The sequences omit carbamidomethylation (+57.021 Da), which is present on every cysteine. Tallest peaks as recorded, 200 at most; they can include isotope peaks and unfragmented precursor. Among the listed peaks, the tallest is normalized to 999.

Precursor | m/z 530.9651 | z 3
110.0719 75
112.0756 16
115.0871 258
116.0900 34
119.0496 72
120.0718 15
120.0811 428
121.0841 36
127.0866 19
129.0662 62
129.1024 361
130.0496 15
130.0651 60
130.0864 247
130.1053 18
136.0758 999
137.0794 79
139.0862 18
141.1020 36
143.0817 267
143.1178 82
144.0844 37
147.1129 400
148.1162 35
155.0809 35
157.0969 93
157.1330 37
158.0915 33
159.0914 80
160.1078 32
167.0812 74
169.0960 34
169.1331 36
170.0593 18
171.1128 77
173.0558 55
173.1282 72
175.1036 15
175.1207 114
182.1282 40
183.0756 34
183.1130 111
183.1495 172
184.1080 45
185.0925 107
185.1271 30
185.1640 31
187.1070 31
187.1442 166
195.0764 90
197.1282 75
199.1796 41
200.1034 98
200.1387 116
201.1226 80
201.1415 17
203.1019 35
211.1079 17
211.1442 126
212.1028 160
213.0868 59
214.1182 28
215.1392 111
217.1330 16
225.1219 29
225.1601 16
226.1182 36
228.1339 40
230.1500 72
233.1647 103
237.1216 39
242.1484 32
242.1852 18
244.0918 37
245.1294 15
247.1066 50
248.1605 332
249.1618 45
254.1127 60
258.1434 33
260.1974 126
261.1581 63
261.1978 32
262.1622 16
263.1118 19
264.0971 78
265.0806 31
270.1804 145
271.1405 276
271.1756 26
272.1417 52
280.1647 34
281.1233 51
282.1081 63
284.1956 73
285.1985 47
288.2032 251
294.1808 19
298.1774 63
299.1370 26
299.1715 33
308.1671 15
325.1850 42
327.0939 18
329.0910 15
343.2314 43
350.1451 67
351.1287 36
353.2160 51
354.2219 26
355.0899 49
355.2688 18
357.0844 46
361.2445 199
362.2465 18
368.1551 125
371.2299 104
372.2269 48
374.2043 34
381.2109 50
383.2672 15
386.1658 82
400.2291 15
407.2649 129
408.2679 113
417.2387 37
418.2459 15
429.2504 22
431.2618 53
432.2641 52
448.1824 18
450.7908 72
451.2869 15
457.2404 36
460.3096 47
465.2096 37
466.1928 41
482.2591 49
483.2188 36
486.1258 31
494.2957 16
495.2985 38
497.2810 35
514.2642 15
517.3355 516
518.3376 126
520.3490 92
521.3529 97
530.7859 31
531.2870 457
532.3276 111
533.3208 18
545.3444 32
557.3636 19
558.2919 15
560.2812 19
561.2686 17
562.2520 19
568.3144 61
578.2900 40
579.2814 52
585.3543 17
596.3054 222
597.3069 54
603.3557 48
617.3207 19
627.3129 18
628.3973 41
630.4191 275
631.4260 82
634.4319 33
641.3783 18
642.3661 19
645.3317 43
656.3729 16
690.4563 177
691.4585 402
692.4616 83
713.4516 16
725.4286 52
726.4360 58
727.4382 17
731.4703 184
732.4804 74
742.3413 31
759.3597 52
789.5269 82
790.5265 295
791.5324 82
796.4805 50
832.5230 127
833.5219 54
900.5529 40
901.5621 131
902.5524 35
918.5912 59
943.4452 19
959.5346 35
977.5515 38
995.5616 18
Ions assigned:
ion	m/z
y1-H2O+	129.1024
y1-NH3+	130.0864
immonium Y	136.0758
immonium Y isotope	137.0794
LG-CO internal	143.1178
y1+	147.1129
y1+ isotope	148.1162
GV internal	157.0969
PS-H2O internal	167.0812
LG internal	171.1128
PL-CO internal	183.1495
a2+	184.1080
PS internal	185.0925
TL-CO internal	187.1442
b2-NH3+	195.0764
TL-H2O internal	197.1282
TT internal	203.1019
PL internal	211.1442
b2+	212.1028
TL internal	215.1392
y2-H2O+	230.1500
y2+	248.1605
y2+ isotope	249.1618
LGV internal	270.1804
a3+	271.1405
a3+ isotope	272.1417
SPL-H2O internal	280.1647
b3-H2O+	281.1233
b3-NH3+	282.1081
SPL internal	298.1774
b3+	299.1370
y3-H2O+	343.2314
y3+	361.2445
y3+ isotope	362.2465
b4-H2O+	368.1551
TLGV internal	371.2299
PLY internal	374.2043
LGVI internal	383.2672
b4+	386.1658
y4+	460.3096
b5-H2O+	465.2096
b5-NH3+	466.1928
PSSPL internal	482.2591
b5+	483.2188
y5+	517.3355
y5+ isotope	518.3376
b6-H2O+	578.2900
b6-NH3+	579.2814
b6+	596.3054
b6+ isotope	597.3069
y11++	603.3557
y6+	630.4191
y6+ isotope	631.4260
y7-H2O+	713.4516
y7+	731.4703
y7+ isotope	732.4804
b7-NH3+	742.3413
b7+	759.3597
y8+	832.5230
y8+ isotope	833.5219
b9-H2O+	943.4452
y9-H2O+	977.5515
y9+	995.5616
Peptide: NPSSPLYTTLGVITK
How sure: 99%
PTMs: none
Calculated monoisotopic mass: 1589.8665 Da
Matched intensity: 48%
From protein: Ribosome biogenesis protein NSA2 homolog (NSA2, O95478)
Residues whose order the peaks leave open: N1-P2

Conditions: Organism of origin: Homo sapiens. Sample details: material: cell line; strain: HEYA8. Proteins were proteolysed with trypsin. Spectra were acquired by HCD fragmentation.